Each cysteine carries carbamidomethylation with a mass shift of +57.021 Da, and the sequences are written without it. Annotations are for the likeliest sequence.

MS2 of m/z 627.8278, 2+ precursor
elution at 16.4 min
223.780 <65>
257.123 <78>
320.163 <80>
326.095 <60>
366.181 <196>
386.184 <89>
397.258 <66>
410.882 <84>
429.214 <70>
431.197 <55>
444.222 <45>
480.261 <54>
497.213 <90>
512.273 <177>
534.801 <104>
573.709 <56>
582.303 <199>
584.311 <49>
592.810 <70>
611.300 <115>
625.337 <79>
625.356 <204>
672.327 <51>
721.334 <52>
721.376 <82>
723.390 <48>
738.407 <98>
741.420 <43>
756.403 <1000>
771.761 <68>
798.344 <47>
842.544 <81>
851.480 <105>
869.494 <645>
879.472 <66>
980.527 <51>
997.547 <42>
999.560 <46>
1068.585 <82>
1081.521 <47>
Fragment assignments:
* 397.258 = y_3
* 512.273 = y_4
* 625.356 = y_5
* 756.403 = y_6
* 869.494 = y_7
* 997.547 = y_8
* 1068.585 = y_9
* 534.801 = y_9^2+
* 738.407 = y_6-H2O
* 851.480 = y_7-H2O
* 980.527 = y_8-NH3
* 497.213 = internal-MLDH
Suggested sequence: ADAQIMLDHLK
Confidence: almost certain
Theoretical neutral mass: 1253.6438 Da
Intensity explained: 56%
Bonds covered: 7 of 10
Precursor neutral mass: 1253.641 Da
Specificity: one end was not made by the enzyme

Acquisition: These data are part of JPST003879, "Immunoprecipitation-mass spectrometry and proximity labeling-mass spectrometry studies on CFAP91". The sample was prepared from Mus musculus. Recorded for this sample: method: nanoLC-MS/MS, timsTOF Pro. Digest: trypsin.